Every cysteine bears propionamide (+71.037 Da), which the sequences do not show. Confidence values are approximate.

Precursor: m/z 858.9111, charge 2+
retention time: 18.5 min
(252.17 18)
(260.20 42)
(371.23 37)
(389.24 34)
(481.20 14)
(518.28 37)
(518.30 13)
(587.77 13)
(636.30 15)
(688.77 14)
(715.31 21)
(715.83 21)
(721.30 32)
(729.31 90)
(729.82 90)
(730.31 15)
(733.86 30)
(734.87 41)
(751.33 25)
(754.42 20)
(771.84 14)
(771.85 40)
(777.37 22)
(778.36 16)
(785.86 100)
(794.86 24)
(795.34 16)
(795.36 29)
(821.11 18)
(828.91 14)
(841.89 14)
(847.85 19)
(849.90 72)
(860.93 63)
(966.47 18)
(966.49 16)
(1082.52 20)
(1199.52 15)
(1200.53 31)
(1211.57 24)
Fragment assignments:
  260.20 y2
  371.23 y3-18
  389.24 y3
  518.28 y4
  636.30 b5
  729.31 b11^2
  729.82 b11^2 isotope
  733.86 y11^2
  751.33 b6
  777.37 y12^2
  785.86 b12^2
  849.90 precursor-18^2
  966.49 y7
  1199.52 b9
Sequences that fit: {"YSQKEDRYEEEIK": "very high, 99%"}
Mods: none; Elemental formula: C74H113N19O28; Monoisotopic mass: 1715.8002 Da; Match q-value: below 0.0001

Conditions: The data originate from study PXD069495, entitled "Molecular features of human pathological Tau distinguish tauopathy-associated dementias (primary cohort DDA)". The material is from Homo sapiens. Pathological Tau was isolated from post-mortem brains of people with different tauopathies (Alzheimer disease, familial AD, chronic traumatic encephalopathy, corticobasal degeneration, Pick's disease, progressive supranuclear palsy, dementia with Lewy bodies) and healthy controls to map disease-specific post-translational modifications. This subset holds data-dependent acquisition runs of sarkosyl-insoluble Tau fractions from Alzheimer disease and chronic traumatic encephalopathy cases. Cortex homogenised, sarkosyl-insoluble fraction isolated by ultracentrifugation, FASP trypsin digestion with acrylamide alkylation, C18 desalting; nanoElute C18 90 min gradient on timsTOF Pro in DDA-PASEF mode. Sample conditions: material: cerebral cortex; clinical group: chronic traumatic encephalopathy; extract: sarkosyl-insoluble fraction. For digestion, trypsin was used. These spectra were measured on timsTOF Pro.